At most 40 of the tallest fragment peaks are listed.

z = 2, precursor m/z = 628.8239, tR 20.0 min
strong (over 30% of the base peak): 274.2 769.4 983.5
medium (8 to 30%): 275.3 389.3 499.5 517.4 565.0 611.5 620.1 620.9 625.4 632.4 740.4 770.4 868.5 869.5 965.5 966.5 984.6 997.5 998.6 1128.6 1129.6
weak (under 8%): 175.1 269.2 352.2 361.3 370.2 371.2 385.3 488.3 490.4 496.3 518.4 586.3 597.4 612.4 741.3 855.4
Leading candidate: KMEVHDKDVR
Confidence: confident, 99%
Modifications: none; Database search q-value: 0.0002; Precursor neutral mass: 1255.633 Da; Stretches of unproven order: E3-V4, K7-D8
Assigned peaks: 175.1 y1 +R; 274.2 y2 +V; 517.4 y4 +KD; 632.4 y5 +D; 769.4 y6 +H; 385.3 y6^2; 997.5 y8 +EV; 499.5 y8^2; 1128.6 y9 +M; 565.0 y9^2; 488.3 b4; 625.4 b5 +H; 740.4 b6 +D; 983.5 b8 +KD; 490.4 y8-18^2; 965.5 b8-18; 361.3 a3; 597.4 a5; 389.3 y3 or b3; 868.5 y7 or b7; 620.1 p-18^2; 518.4 y4 iso1; 741.3 b6 iso1; 770.4 y6 iso1; 984.6 b8 iso1; 998.6 y8 iso1; 1129.6 y9 iso1

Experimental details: The digest was prepared with trypsin. Mass spectrometer: Orbitrap Fusion Lumos. Fragmentation method: HCD. Fragment masses are of low resolution, good to about 0.5 m/z.